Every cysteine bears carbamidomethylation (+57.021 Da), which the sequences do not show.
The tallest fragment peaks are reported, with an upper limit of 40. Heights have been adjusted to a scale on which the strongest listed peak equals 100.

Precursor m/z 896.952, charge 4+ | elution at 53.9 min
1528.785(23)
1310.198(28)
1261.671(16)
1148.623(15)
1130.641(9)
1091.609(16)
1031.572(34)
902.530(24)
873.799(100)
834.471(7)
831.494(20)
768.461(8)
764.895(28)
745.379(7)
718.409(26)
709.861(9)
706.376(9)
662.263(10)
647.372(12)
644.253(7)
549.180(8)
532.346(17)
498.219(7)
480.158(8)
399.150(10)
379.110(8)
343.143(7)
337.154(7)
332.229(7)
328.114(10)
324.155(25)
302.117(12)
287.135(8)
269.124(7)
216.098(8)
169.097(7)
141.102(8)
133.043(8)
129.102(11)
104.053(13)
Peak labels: 332.229 y(3), 532.346 y(5), 647.372 y(6), 718.409 y(7), 831.494 y(8), 902.530 y(9), 1031.572 y(10), 1130.641 y(11), 1528.785 y(15), 764.895 y(15)^2, 1148.623 y(23)^2, 1261.671 y(25)^2, 1310.198 y(26)^2, 873.799 y(26)^3, 480.158 b(4), 129.102 y(1)-H2O, 302.117 b(3)-H2O, 549.180 b(5)-H2O, 662.263 b(6)-H2O, 141.102 int. AP-CO, 169.097 int. AP, 216.098 int. QS, 269.124 int. QSA-H2O, 287.135 int. QSA, 324.155 int. PPE, 328.114 int. PDD, 379.110 int. SMC, 399.150 int. PDDA, 498.219 int. PDDAV, 104.053 imm. M, 133.043 imm. C(cam)
Likeliest peptide: TSMCSIQSAPPEPATLKGTVPDDAVEALADSLGKK - strong, 90%
PTMs: only the fixed ones; Share of listed intensity explained: 87%; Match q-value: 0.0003; Protein match: Calpastatin (CAST, P20810); Protein's organism: Homo sapiens; Precursor neutral mass: 3583.779 Da

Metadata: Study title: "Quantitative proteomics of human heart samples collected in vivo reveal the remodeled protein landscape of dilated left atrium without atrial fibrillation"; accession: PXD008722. The sample originates from Homo sapiens. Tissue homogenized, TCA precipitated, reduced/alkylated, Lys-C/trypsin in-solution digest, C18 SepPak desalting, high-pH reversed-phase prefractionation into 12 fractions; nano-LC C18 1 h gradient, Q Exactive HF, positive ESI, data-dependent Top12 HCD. Conditions of this sample: material: right atrium biopsy; clinical group: mitral valve regurgitation; fraction: 11. The digesting enzyme was trypsin. Fragmentation used: HCD.